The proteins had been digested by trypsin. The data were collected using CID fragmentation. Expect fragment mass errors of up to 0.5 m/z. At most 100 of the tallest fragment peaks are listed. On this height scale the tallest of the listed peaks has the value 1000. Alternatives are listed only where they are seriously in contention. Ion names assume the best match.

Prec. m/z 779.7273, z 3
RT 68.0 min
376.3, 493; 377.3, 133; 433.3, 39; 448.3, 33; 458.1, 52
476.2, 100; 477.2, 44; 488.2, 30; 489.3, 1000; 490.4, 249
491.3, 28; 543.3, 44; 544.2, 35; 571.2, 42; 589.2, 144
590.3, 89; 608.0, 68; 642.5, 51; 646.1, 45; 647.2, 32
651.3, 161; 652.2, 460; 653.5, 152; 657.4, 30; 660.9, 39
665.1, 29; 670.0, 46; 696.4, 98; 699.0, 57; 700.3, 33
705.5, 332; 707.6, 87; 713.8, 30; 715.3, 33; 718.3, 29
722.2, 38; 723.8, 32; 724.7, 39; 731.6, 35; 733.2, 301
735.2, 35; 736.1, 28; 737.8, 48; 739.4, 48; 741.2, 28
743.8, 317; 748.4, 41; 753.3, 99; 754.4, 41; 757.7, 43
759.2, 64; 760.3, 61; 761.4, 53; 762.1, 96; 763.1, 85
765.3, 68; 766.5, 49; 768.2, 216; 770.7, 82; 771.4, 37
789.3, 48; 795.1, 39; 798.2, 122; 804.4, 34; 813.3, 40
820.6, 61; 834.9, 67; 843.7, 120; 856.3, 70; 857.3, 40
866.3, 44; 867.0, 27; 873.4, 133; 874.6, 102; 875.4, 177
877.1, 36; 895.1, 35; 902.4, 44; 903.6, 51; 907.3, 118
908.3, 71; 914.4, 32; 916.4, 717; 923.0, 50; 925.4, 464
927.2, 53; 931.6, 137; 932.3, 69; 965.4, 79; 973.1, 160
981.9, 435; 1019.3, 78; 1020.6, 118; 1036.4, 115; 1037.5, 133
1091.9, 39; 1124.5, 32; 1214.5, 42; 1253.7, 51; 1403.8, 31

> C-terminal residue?
K (lysine).

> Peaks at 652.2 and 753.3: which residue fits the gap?
Between the peaks lies a gap of 101.1, matching threonine (T), for which the residue mass is 101.0.

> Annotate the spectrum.
y1+	376.3
y2+	489.3
y3+	652.2
y4+	753.3
y8+	1214.5
y9++	651.3
y10++	733.2
y11++	789.3
y13++	875.4
y14++	931.6
b4+	476.2
b5+	589.2
b8+	873.4
b9+	1036.4
b15++	843.7
b16++	925.4
b17++	981.9
b16-H2O++ or b16-NH3++	916.4
y1+ iso1	377.3
b4+ iso1	477.2
y2+ iso1	490.4
y4+ iso1	754.4

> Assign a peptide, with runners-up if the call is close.
TFQVLGNLYSEGDC(+57.02)TYLK(+229.16)
Confidence: 99%

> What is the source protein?
Methylcrotonoyl-CoA carboxylase subunit alpha, mitochondrial (MCCC1, Q96RQ3), residues 582 to 599.

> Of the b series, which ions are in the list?
b4, b5, b8, b9, b15, b16 and b17.